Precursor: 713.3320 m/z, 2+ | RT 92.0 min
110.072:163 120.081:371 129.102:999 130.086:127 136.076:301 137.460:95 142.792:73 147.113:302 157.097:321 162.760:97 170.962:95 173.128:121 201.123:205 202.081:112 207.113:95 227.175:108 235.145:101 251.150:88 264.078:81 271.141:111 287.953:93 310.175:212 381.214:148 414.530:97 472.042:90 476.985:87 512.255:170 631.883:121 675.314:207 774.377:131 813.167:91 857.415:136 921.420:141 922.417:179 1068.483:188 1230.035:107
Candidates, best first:
1) GVNSFM(ox)VYMAYK, 99%
Elemental formula: C65H96N14O18S2; Monoisotopic mass: 1424.6468 Da; Explained intensity: 62%; Bonds covered: 10 of 11; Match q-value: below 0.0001; Protein match: Dihydropyrimidinase-related protein 3 (Dpysl3, Q62188); Position in protein: 160-171; Taxon: Mus musculus; Order not shown by the fragments: G1-V2
Fragment annotation: {"y1": 147.113, "y2": 310.175, "y3": 381.214, "y4": 512.255, "y5": 675.314, "y6": 774.377, "y7": 921.420, "y8": 1068.483, "b2": 157.097, "b3": 271.141, "y1-NH3": 130.086, "a2": 129.102, "int(NS)": 202.081, "imm(F)": 120.081, "imm(Y)": 136.076}

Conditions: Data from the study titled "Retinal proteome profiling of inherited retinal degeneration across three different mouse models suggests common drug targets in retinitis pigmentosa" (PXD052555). Sample species: Mus musculus. Retinal proteomes of inherited retinal degeneration mouse models were compared with age- and sex-matched wild-type mice to find shared disease pathways and possible drug targets in retinitis pigmentosa. This set holds the rd10 cohort reared in darkness to postnatal day 28, then moved to cyclic light and sampled at postnatal day 38, with 6 rd10 and 6 wild-type retinas analysed by data-dependent acquisition. Conditions of this sample: material: retina; genotype: Pde6b rd10 homozygous; health: retinitis pigmentosa model; time: postnatal day 38; setting: dark rearing to postnatal day 28, then cyclic light rearing for 9 days; sex: female. Proteins were subjected to digestion with trypsin. Note that the data were acquired on Q Exactive with HCD fragmentation.